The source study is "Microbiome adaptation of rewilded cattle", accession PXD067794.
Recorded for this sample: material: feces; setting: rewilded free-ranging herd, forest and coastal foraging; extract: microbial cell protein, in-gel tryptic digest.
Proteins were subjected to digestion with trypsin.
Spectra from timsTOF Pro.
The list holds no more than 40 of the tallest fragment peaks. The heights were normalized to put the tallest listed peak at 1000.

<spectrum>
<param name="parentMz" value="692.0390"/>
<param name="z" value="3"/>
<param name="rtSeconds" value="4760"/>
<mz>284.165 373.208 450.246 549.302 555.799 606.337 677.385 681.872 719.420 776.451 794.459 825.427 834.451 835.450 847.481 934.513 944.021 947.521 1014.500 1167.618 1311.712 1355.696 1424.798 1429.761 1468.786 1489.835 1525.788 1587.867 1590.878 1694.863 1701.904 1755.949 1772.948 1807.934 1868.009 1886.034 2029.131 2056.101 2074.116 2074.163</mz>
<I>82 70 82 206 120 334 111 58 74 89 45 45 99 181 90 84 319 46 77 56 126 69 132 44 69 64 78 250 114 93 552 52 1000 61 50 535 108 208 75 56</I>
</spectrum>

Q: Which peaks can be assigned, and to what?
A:
- y4, 450.246
- y6, 606.337
- y7, 719.420
- y8, 834.451
- y9, 947.521
- y12, 1311.712
- y13, 1424.798
- y14, 1587.867
- y15, 1701.904
- y16, 1772.948
- y17, 1886.034
- b4, 373.208
- b9, 1014.500
- b12, 1355.696
- b13, 1468.786
- b14, 1525.788
- y17-H2O, 1868.009
- y17-H2O²⁺, 934.513
- b3-H2O, 284.165
- prec, 2074.116

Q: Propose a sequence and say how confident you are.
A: STIANYLNHLIDIGVAGFR (prob. 0.99)
Another precursor seems to contribute: LM[Oxidation]NVFLKDSITTWEILAVSLSDKK, charge 4, m/z 692.63; its peaks: y6 677.385, y7 776.451, y13 1489.835, y14 1590.878, b15 1807.934